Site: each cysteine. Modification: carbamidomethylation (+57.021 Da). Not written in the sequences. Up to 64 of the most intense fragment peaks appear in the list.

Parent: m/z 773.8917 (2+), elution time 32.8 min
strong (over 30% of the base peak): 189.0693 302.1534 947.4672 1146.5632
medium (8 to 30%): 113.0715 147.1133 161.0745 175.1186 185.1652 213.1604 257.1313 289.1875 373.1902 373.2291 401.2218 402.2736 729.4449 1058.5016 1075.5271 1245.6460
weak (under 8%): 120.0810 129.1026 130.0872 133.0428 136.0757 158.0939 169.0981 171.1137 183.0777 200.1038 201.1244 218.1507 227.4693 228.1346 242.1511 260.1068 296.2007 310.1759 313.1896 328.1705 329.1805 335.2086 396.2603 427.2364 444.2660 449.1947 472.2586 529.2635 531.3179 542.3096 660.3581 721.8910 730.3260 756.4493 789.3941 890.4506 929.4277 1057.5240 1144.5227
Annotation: 302.1534 [b3] | 1146.5632 [y11] | 189.0693 [b2] | 947.4672 [y9] | 1058.5016 [y10-NH3] | 185.1652 [int(LV-CO)] | 1075.5271 [y10] | 161.0745 [a2] | 401.2218 [b4] | 1245.6460 [y12] | 402.2736 [y4] | 213.1604 [int(LV)] | 289.1875 [y3] | 147.1133 [y1] | 373.2291 [a4] | 129.1026 [y1-H2O] | 472.2586 [b5] | 660.3581 [y6] | 529.2635 [y10-H2O++] | 200.1038 [int(AQ)] | 218.1507 [y2] | 531.3179 [y5] | 1057.5240 [y10-H2O] | 444.2660 [a5] | 890.4506 [y8] | 130.0872 [y1-NH3] | 789.3941 [y7] | 171.1137 [int(VA)] | 201.1244 [y2-NH3]
First choice: GMLVAQGTEEELAAK
P(correct): 0.99
Modifications: none
Calculated monoisotopic mass: 1545.7709 Da
Precursor error: -1.3 ppm
Explained intensity: 78%
Backbone bonds with an ion: 13 of 14
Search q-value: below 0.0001
From protein: ABC transporter, ATP-binding protein (MXAN_1547, Q1DC24)
Protein positions: 207-221
Organism: Myxococcus xanthus
Order not shown by the fragments: G1-M2

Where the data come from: organism=Myxococcus xanthus DK 1622. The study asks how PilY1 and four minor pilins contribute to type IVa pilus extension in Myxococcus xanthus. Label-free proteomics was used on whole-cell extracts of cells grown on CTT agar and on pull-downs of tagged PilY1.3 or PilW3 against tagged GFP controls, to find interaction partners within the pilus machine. Sample details: strain: DK1622 derivative. The protease used was trypsin. Data acquired on Q Exactive.